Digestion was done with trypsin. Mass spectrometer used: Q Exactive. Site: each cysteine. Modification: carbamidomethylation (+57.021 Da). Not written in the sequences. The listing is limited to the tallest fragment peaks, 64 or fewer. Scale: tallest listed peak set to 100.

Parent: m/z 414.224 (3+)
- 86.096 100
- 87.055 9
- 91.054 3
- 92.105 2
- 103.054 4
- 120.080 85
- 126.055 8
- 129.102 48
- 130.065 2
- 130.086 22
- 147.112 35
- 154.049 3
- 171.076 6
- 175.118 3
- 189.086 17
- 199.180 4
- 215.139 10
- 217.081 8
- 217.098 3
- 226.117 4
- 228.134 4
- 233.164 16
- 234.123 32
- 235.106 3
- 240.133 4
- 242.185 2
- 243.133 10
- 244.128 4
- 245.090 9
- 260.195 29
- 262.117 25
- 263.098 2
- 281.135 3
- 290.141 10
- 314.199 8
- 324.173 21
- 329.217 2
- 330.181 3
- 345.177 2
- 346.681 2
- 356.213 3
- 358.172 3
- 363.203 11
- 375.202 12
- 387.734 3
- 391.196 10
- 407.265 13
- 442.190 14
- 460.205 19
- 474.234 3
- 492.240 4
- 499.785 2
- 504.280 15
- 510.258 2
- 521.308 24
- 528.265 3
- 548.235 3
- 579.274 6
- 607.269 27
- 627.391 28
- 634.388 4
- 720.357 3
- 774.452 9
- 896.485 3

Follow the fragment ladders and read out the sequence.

The 3+ precursor ion, m/z 414.224, has neutral mass 1239.650 Da.

From the C-terminus, the y series, with water plus one proton (19.018) as its origin:
y1 147.112: +128.094 = K
y2 260.195: +113.083 = L/I
y3 407.265: +147.070 = F
y4 521.308: +114.043 = N
y5 634.388: +113.080 = L/I
y7 896.485: +262.097 = a gap, perhaps D + F, or M + M
Gap from the last y ion to MH+: 344.17 = an open gap

b-ion series, N-terminus onward, starting at 1.007 (a proton):
b2 217.081: +216.074 = a gap, perhaps D + T, or E + S
b3 345.177: +128.096 = K
b4 460.205: +115.028 = D
b5 607.269: +147.064 = F
b6 720.357: +113.088 = L/I

Partial sequence: [216.074]KDFLNFLK. Each L may be isoleucine.

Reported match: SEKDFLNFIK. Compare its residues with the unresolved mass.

The gap of 216.074 is SE, calculated 216.075.
Calculated mass 1239.650 Da; observed 1239.650 Da.

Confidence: 99%
Fragment annotation:
  147.112 y1
  260.195 y2
  407.265 y3
  521.308 y4
  634.388 y5
  896.485 y7
  217.081 b2
  345.177 b3
  460.205 b4
  607.269 b5
  720.357 b6
  129.102 y1-H2O
  130.086 y1-NH3
  242.185 y2-H2O
  504.280 y4-NH3
  442.190 b4-H2O
  189.086 a2
  579.274 a5
  228.134 internal LN
  234.123 internal NF-CO
  244.128 internal KD
  262.117 internal NF
  375.202 internal FLN
  391.196 internal KDF
  86.096 immonium L/I
  87.055 immonium N
  120.080 immonium F